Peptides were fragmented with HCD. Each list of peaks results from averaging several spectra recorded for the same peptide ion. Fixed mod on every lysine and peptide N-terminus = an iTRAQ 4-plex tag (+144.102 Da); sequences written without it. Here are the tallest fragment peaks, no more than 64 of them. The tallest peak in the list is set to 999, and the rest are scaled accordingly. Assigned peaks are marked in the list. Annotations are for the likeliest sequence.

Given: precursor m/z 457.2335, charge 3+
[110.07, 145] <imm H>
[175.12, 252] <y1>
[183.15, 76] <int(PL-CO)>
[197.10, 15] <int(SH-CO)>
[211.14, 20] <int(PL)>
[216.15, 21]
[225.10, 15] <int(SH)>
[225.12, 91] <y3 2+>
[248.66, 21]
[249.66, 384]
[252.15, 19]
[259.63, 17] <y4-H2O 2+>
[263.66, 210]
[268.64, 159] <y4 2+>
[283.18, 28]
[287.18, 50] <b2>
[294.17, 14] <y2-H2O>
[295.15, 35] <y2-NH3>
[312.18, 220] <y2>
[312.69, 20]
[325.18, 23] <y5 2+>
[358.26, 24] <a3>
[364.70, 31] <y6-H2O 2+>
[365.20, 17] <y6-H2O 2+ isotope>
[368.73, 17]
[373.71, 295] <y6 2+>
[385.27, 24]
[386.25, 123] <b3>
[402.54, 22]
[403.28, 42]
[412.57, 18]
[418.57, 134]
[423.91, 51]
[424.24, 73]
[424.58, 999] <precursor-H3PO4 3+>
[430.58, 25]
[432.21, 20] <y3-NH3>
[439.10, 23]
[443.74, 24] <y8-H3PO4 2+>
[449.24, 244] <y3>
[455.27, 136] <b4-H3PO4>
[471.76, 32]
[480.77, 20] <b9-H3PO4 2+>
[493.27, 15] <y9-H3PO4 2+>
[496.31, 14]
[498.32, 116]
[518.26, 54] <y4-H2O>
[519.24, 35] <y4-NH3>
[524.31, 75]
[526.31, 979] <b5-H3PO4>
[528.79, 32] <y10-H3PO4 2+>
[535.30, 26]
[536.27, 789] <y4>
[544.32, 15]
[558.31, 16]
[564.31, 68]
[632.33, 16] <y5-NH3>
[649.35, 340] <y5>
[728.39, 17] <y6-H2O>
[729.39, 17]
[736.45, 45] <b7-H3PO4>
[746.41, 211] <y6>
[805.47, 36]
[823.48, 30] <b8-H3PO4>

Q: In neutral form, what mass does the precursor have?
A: The m/z less the proton mass (1.00728), all multiplied by 3, is 1368.679 Da.

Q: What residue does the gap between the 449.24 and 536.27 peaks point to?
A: Spacing 87.03 -> serine (S), residue mass 87.03.

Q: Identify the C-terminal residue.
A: It is arginine (R).

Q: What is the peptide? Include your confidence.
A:
  AAVS(+79.97)APLSHHR: 99%

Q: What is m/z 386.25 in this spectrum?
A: For m/z 386.25, the assignment is b3: the first 3 residues (AAV), charge 1+.

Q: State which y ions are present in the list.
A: y1, y2, y3, y4, y5 and y6.

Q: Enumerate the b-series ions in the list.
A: b2 and b3.